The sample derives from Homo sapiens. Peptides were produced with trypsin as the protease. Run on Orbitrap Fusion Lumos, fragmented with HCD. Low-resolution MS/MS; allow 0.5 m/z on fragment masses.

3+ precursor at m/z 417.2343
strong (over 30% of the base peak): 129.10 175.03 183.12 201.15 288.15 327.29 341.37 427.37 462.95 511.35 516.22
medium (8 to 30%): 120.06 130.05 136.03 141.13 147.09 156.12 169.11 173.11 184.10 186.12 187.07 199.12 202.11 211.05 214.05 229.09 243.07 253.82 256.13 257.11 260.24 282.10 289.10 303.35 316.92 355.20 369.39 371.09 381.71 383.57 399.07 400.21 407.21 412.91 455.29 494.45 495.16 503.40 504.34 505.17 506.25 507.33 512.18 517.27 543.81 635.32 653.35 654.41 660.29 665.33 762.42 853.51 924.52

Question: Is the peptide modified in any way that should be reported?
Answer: No modification to report.

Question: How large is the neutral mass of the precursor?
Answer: Neutral mass: 1248.681 Da; formula: (m/z − 1.00728) × 3.

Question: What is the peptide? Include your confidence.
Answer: EVPASLHGAQLK
Assignment confidence: 0.99

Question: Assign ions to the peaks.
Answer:
a2: 201.15
y10^3: 341.37
y9^2: 462.95
y6^2: 327.29
y5: 516.22
y8^2: 427.37
y10^2: 511.35
y1-H2O: 129.10
y1: 147.09
y6: 653.35
y8: 853.51
y9: 924.52
y2: 260.24
y5 13C: 517.27
y6 13C: 654.41
b2-H2O: 211.05
b2: 229.09